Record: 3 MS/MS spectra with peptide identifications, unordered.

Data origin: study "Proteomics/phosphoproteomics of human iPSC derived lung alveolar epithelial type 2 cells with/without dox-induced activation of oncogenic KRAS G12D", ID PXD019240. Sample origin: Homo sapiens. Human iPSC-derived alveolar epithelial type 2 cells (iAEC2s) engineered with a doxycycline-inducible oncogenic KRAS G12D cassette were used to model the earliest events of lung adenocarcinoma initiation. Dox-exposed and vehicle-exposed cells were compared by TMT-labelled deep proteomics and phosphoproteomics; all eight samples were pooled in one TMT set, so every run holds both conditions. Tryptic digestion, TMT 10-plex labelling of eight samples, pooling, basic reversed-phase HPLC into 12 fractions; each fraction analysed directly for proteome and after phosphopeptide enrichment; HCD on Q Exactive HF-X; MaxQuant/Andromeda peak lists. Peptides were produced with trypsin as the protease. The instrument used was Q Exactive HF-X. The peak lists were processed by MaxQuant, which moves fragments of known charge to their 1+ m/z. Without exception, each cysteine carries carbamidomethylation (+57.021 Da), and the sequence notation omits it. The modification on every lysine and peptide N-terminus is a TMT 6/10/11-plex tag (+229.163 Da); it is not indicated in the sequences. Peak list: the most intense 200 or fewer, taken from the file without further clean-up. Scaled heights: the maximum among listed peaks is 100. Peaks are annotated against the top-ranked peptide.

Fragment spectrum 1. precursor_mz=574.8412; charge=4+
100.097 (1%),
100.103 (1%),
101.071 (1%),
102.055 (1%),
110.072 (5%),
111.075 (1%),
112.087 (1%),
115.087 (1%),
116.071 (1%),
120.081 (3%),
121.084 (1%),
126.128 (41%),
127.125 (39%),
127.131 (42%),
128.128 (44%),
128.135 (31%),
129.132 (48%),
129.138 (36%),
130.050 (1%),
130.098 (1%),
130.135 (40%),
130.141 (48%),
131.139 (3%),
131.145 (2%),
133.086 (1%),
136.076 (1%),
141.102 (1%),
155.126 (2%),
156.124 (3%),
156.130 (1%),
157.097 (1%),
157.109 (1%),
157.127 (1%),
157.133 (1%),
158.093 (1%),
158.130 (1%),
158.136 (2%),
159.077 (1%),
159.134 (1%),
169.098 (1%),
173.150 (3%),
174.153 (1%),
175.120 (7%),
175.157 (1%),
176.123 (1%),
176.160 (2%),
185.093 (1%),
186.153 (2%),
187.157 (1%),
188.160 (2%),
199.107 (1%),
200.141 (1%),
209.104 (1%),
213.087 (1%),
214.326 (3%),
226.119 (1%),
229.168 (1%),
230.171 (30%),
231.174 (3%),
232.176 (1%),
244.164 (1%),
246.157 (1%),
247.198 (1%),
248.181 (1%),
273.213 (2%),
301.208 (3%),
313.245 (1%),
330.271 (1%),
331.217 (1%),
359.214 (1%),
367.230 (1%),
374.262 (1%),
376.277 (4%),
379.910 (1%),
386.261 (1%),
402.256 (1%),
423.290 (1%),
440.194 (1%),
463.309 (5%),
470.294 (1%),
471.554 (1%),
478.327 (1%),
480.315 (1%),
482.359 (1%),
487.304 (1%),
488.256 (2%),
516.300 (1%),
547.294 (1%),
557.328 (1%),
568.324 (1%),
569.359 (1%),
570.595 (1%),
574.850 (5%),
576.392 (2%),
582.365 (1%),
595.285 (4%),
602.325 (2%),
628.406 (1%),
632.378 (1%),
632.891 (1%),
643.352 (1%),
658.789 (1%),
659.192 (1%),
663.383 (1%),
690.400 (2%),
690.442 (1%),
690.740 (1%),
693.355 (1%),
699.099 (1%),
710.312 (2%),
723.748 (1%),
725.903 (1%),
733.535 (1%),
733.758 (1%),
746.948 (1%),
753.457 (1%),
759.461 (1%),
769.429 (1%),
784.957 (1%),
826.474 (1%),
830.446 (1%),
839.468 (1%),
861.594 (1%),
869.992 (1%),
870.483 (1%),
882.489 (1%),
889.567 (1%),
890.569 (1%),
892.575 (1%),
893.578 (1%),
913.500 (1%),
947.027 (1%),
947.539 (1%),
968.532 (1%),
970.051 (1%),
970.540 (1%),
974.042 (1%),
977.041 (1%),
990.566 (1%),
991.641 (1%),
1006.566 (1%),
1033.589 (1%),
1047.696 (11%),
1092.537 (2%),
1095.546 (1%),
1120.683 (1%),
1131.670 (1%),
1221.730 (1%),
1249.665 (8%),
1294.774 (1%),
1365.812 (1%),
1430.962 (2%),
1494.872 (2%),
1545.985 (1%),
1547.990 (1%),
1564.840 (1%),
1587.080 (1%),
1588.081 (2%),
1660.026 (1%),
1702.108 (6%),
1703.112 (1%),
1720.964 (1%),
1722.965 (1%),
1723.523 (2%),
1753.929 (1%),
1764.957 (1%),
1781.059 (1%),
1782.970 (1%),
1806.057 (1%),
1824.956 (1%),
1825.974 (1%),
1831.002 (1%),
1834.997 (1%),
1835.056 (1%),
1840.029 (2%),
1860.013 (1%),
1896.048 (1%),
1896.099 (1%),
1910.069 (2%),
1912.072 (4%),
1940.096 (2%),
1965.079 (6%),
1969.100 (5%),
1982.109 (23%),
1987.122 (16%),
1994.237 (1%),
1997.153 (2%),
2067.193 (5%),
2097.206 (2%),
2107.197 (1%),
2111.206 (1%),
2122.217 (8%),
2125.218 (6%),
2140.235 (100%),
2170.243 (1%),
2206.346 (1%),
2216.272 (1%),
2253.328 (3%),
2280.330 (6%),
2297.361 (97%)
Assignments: y1+ +K = 376.277, y2+ +S = 463.309, y4+ +NL = 690.442, y5+ +K = 1047.696, y9+ = 1781.059, b1+ +A = 301.208, b2+ +T = 402.256, b3+ +N = 516.300, b5+ +CK = 1033.589, b7+ +TD = 1249.665, b9+ +KN = 1720.964, a1+ = 273.213, a2+ = 374.262, whole tag = 230.171, reporter ion = 126.128, reporter ion = 127.125, reporter ion = 127.131, reporter ion = 128.128, reporter ion = 128.135, reporter ion = 129.132, reporter ion = 129.138, reporter ion = 130.135, reporter ion = 130.141, reporter ion = 131.139, reporter ion = 131.145, whole tag isotope = 231.174, whole tag 2nd isotope = 232.176
Best candidate: ATNCKTDKNLSK - probable

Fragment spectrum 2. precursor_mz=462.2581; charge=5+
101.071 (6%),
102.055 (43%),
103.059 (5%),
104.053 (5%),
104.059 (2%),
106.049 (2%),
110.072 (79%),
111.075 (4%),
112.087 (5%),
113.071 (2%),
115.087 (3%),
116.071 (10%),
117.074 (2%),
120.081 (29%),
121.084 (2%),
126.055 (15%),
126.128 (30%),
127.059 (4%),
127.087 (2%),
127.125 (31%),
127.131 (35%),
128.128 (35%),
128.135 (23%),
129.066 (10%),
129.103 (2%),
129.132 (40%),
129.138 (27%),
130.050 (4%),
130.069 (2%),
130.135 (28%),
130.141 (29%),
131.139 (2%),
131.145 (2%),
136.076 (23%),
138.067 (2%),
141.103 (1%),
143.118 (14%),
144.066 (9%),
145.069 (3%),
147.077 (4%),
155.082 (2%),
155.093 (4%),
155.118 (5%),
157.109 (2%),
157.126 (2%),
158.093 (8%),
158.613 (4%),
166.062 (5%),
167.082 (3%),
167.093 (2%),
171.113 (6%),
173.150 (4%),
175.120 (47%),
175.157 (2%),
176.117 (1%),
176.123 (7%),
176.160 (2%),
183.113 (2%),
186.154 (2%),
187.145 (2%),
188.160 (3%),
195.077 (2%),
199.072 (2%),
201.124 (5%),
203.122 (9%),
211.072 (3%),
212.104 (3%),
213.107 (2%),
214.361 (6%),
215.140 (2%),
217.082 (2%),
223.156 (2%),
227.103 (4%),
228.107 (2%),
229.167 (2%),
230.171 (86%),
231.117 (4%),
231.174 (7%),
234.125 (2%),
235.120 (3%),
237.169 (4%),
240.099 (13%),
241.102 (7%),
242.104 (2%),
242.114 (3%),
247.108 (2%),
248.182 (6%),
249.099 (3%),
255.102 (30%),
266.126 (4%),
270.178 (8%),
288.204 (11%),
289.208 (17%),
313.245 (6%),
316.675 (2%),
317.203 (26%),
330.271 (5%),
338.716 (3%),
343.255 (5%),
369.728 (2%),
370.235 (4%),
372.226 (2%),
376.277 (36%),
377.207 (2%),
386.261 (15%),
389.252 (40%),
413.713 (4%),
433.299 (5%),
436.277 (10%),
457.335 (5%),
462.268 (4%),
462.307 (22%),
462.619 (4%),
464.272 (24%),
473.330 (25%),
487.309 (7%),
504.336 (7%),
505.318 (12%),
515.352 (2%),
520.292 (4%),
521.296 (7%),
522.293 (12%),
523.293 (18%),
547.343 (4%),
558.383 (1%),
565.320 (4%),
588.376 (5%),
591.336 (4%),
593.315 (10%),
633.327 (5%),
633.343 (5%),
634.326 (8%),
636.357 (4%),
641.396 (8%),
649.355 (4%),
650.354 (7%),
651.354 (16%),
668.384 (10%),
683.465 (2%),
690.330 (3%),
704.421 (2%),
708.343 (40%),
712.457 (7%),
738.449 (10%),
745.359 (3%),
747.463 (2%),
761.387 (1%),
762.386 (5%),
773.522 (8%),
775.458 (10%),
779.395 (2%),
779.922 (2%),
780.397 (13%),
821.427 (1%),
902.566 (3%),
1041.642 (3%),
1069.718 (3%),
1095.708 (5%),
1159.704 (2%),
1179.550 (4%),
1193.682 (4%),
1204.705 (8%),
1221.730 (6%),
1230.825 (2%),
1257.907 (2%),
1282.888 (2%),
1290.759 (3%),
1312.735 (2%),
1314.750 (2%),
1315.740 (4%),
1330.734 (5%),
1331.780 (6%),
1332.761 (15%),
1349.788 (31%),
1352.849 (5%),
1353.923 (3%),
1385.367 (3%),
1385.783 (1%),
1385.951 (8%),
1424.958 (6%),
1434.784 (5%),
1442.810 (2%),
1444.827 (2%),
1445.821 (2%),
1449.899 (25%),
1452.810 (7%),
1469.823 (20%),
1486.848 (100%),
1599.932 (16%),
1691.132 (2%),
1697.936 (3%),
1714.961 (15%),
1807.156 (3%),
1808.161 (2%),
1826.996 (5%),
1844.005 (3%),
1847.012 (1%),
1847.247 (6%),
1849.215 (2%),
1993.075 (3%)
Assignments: y1+ +R = 175.120, y4+ +QIK = 773.522, y5+ +E = 902.566, y7+ +YR = 1221.730, y8+ +Q = 1349.788, y9+ +H = 1486.848, y10+ +I = 1599.932, y11+ +D = 1714.961, y12+ +E = 1844.005, b1+ +S = 317.203, b2+ +F = 464.272, b3+ +E = 593.315, b4+ +D = 708.343, b5+ +I = 821.427, y1-H2O+ = 157.109, y1-NH3+ = 158.093, y2-NH3+ = 515.352, y6-NH3+ = 1041.642, y7-NH3+ = 1204.705, y8-H2O+ = 1331.780, y8-NH3+ = 1332.761, y9-NH3+ = 1469.823, y11-NH3+ = 1697.936, b4-H2O+ = 690.330, a1+ = 289.208, a2+ = 436.277, a3+ = 565.320, int. HQ = 266.126, immonium Q = 101.071, immonium E = 102.055, immonium H = 110.072, immonium R-NH3 = 112.087, immonium F = 120.081, immonium Y = 136.076, whole tag = 230.171, reporter ion = 126.128, reporter ion = 127.125, reporter ion = 127.131, reporter ion = 128.128, reporter ion = 128.135, reporter ion = 129.132, reporter ion = 129.138, reporter ion = 130.135, reporter ion = 130.141, reporter ion = 131.139, reporter ion = 131.145, immonium E isotope = 103.059, immonium H isotope = 111.075, immonium F isotope = 121.084, y1+ isotope = 176.123, whole tag isotope = 231.174
Best candidate: SFEDIHQYREQIKR - secure

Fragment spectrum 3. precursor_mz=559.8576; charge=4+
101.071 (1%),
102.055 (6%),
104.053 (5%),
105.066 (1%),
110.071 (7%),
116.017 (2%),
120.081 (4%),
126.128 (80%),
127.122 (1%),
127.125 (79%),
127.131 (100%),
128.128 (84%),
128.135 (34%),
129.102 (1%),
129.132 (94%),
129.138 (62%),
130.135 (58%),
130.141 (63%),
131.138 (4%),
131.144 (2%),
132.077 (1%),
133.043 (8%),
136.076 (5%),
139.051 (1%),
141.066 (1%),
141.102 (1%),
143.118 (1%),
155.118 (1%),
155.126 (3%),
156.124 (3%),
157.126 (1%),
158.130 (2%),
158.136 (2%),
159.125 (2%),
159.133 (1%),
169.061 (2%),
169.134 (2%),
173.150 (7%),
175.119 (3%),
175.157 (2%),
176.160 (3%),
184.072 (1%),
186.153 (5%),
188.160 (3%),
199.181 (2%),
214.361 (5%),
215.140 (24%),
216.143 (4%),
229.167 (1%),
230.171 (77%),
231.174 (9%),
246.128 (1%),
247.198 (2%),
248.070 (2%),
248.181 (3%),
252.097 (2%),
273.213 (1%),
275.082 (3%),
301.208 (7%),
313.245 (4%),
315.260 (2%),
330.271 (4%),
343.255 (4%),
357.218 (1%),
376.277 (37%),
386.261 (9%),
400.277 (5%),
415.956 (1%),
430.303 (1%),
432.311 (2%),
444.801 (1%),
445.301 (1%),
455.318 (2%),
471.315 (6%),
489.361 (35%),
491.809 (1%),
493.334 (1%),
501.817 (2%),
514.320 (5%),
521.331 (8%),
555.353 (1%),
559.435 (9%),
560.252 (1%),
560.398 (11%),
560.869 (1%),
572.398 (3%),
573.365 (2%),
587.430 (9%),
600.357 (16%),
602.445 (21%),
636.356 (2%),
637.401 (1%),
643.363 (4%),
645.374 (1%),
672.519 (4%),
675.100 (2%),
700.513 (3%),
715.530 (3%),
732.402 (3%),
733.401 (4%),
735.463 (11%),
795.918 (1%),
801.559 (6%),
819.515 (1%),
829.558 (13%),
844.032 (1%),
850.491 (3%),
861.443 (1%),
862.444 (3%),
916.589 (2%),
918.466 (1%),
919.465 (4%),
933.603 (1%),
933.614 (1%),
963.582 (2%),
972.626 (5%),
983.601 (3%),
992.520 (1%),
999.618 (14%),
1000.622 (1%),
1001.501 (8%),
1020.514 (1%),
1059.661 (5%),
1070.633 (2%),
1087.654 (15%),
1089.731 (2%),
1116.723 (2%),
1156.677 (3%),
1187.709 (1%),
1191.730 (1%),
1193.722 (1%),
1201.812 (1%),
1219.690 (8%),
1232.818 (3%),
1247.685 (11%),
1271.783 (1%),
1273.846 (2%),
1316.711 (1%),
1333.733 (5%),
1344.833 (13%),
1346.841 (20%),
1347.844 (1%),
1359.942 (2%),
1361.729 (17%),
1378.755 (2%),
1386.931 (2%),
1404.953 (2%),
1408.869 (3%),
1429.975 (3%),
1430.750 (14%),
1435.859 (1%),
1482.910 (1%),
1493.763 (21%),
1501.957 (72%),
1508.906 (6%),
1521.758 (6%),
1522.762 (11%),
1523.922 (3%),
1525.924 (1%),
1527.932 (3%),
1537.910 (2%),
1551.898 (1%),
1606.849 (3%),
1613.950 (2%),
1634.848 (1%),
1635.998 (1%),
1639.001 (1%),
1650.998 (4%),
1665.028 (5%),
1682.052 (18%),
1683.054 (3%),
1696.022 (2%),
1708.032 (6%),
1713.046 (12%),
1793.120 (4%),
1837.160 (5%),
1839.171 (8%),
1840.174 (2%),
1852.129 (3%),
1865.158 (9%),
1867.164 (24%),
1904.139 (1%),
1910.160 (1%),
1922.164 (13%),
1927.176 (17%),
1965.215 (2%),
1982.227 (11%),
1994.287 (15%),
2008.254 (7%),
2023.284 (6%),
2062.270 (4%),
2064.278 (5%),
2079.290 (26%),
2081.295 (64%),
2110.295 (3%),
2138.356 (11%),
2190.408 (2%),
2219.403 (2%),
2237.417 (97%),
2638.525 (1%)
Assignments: y2+ +PV = 215.140, y3+ +K = 572.398, y4+ +Y = 735.463, y5+ +D = 850.491, y6+ +L = 963.582, b1+ +K = 587.430, b2+ +L = 700.513, b3+ +E = 829.558, b4+ +S = 916.589, b5+ +K = 1273.846, b6+ +L = 1386.931, b7+ +D = 1501.957, b8+ +Y = 1665.028, a2+ = 672.519, a3+ = 801.559, precursor-H2O++++ = 555.353, immonium E = 102.055, immonium Y = 136.076, whole tag = 230.171, reporter ion = 126.128, reporter ion = 127.122, reporter ion = 127.125, reporter ion = 127.131, reporter ion = 128.128, reporter ion = 128.135, reporter ion = 129.132, reporter ion = 129.138, reporter ion = 130.135, reporter ion = 130.141, reporter ion = 131.138, reporter ion = 131.144, y2+ isotope = 216.143, whole tag isotope = 231.174
Best candidate: KLESKLDYKPV - probable